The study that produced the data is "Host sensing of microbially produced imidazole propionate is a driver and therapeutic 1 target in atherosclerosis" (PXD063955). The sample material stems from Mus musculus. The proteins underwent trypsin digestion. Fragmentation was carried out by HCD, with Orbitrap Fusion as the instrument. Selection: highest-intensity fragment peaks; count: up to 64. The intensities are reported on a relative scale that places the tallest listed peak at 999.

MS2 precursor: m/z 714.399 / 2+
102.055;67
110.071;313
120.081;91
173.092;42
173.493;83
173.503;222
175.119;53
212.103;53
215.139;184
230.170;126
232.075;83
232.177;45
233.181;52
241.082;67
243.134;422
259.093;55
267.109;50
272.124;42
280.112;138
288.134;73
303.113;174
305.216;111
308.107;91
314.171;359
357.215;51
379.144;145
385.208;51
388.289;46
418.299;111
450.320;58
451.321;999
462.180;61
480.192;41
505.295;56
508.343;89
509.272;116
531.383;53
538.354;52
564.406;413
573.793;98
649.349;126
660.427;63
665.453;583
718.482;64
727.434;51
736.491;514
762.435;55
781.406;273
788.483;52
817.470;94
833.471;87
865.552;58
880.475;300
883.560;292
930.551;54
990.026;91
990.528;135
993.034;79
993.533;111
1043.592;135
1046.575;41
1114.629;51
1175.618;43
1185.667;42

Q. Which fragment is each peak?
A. 102.06 (imm(E)), 120.08 (imm(F)), 173.09 (internal-AT), 215.14 (a2), 232.08 (internal-AC[+57.0215]), 243.13 (b2), 272.12 (internal-EAA), 280.11 (internal-C[+57.0215]F-28), 303.11 (internal-AAC[+57.0215]), 305.22 (intact tag), 308.11 (internal-C[+57.0215]F), 314.17 (b3), 357.22 (a4), 379.14 (internal-AC[+57.0215]F), 385.21 (b4), 451.32 (y1), 480.19 (internal-C[+57.0215]FAT), 564.41 (y2), 649.35 (y9-17^2), 665.45 (y3), 718.48 (y4-18), 736.49 (y4), 865.55 (y5-18), 883.56 (y5), 1043.59 (y6), 1114.63 (y7), 1185.67 (y8)

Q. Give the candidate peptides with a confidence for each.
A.
* IEAAC[+57.0215]FATIK[+304.2071]: confident, 99%

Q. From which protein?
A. Isocitrate dehydrogenase [NAD] subunit alpha, mitochondrial (Idh3a, Q9D6R2), residues 327 to 336.

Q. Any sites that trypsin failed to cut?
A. None present.